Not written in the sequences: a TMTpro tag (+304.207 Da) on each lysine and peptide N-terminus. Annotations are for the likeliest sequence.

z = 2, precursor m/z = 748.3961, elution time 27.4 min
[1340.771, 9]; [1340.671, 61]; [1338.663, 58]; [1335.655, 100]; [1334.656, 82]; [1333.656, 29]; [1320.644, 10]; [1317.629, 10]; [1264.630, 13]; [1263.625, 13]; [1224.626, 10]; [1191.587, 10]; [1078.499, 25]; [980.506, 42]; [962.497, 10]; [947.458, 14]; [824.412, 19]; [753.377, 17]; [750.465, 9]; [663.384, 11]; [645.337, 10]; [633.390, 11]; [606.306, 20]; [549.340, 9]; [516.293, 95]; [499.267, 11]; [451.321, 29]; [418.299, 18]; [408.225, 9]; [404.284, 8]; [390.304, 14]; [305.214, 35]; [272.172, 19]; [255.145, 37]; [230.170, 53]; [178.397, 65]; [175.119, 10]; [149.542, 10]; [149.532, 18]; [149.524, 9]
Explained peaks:
  175.119 y1 +R
  272.172 y2 +P
  516.293 y4 +PF
  645.337 y5 +E
  947.458 y8 +NST
  1078.499 y9 +M
  418.299 b1 +L
  549.340 b2 +M
  663.384 b3 +N
  980.506 b6 +STE
  1224.626 b8 +PF
  255.145 y2-NH3
  499.267 y4-NH3
  962.497 b6-H2O
  390.304 a1
  305.214 whole tag
Interpretation: LMNSTEPFPR, probability 99%
Elemental formula: C60[13C]7H107N15[15N]2O19S | Bond coverage: 7 of 9 | Order taken from the database: S4-T5, P7-F8

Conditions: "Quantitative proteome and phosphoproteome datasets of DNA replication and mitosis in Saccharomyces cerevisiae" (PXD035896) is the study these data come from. The sample was obtained from Saccharomyces cerevisiae. The sample: strain: W303; material: cells; genotype: wild type; medium: YEPD (yeast extract, peptone, glucose); method: TMT isobaric labelling. The proteins had been digested by trypsin. The fragments were produced by HCD.